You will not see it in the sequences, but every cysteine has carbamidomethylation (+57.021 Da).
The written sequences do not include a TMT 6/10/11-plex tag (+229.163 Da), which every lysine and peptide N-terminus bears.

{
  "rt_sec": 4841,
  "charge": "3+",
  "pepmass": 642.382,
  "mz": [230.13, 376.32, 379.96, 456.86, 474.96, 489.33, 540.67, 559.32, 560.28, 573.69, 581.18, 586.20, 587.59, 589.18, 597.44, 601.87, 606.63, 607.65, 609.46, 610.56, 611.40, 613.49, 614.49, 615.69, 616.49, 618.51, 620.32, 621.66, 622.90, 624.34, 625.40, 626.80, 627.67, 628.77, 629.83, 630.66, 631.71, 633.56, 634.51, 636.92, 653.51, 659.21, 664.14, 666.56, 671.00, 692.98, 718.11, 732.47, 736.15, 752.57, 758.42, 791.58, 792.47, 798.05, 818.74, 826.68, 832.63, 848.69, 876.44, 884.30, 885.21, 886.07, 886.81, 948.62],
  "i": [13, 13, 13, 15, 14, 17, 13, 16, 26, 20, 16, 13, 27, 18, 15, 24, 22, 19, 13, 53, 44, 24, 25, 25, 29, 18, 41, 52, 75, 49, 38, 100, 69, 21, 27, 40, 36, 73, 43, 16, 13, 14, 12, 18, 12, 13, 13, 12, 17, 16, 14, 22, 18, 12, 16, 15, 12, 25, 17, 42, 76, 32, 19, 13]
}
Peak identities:
mz,ion
376.32,y1+
474.96,y7++
489.33,b4++
587.59,b6++
620.32,b3+
630.66,b7++
653.51,y8++
718.11,y9++
752.57,y5+
791.58,y10++
948.62,y7+
Candidate sequences:
1. NFEKPVSTTSK (0.90)
Modified residues: only the fixed ones | Molecular formula: C78[13C]12H148N17[15N]3O25 | Explained intensity: 13% | Bonds covered: 7 of 10 | Neutral mass: 1924.124 Da | Order not fixed by the main ion series: P5-V6, T8-S10

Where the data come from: The biological source of the sample is Homo sapiens. The protein sample was treated with trypsin for digestion. Instrument: Orbitrap Fusion; fragmentation: CID. Expect fragment mass errors of up to 0.5 m/z.